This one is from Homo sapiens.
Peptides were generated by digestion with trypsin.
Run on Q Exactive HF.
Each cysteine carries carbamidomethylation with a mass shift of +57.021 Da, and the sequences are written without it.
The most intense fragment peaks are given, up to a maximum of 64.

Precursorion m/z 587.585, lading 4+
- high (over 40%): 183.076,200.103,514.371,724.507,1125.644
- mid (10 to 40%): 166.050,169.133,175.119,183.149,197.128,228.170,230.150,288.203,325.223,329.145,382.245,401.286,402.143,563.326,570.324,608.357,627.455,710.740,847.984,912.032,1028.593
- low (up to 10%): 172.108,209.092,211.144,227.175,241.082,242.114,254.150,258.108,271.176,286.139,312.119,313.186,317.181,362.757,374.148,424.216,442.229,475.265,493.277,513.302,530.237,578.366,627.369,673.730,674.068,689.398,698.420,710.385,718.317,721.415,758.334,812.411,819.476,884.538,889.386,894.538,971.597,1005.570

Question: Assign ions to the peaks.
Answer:
175.12,y1
288.20,y2
401.29,y3
514.37,y4
627.46,y5
724.51,y6
362.76,y6 2+
884.54,y7
1028.59,y9
1125.64,y10
563.33,y10 2+
627.37,y11 2+
721.42,y13 2+
819.48,y15 2+
847.98,y16 2+
912.03,y17 2+
608.36,y17 3+
673.73,y19 3+
200.10,b2
329.15,b3
710.39,b7
812.41,b16 2+
271.18,y2-NH3
183.08,b2-NH3
312.12,b3-NH3
172.11,a2
169.13,int(PV-CO)
183.15,int(PI-CO)
197.13,int(PV)
211.14,int(PI)
227.18,int(II)
228.17,int(VK)
230.15,int(TK)
242.11,int(PGS)
254.15,int(GPV)
258.11,int(QE)
317.18,int(STK)
325.22,int(PVK)
382.25,int(PVKG)
402.14,int(PGSC)
513.30,int(PVSTK)
578.37,int(PVKGPV)
674.07,y19 3+ 13C

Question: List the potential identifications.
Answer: AQEPVKGPVSTKPGSCPIILIR, 0.99